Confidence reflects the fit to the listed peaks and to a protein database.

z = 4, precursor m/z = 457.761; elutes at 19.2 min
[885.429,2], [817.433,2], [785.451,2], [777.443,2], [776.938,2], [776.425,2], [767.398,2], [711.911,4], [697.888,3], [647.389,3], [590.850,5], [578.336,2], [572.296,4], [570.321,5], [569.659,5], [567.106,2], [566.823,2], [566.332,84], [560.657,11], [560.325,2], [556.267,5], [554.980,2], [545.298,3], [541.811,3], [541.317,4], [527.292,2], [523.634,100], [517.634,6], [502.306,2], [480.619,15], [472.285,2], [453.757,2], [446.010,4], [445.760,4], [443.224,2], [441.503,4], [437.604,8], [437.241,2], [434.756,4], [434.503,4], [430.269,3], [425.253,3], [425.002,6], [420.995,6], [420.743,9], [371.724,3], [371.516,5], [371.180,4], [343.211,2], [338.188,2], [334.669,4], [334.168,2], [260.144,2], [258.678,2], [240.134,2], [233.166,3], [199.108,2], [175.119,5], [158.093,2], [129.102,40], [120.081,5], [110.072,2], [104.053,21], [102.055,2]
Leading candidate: MKEEIVRIQRDALAR (prob. 0.90)
Modified residues: none
Calculated mass: 1827.0149 Da
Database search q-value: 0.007
Source protein: Phenylalanine--tRNA ligase alpha subunit (pheS, B2UP39)
Location: 1-15
Taxon: Akkermansia muciniphila
Residues whose order the peaks leave open: I5-R10, D11-A14
Identified fragments:
- y13+++, 523.634
- y14+++, 566.332
- imm(M), 104.053
- y12+++, 480.619
- y11+++, 437.604
- y14++++, 425.002
- y1, 175.119
- y10-NH3++, 590.850
- y12-NH3++, 711.911
- y9-NH3++, 541.317
- y14++++ 13C, 425.253
- y11-NH3++, 647.389
- y5, 545.298
- y5-H2O, 527.292
- y13-NH3++, 776.425
- y1-NH3, 158.093
- imm(E), 102.055
- b2, 260.144

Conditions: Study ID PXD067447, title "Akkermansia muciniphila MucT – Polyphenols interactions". Organism of origin: Akkermansia muciniphila ATCC BAA-835. Conditions of this sample: strain: MucT (ATCC BAA-835); material: cells; medium: basal medium; treatment: vehicle control; time: 12 h. The protease used was trypsin. Fragment spectra were generated by HCD and measured on Orbitrap Exploris 480.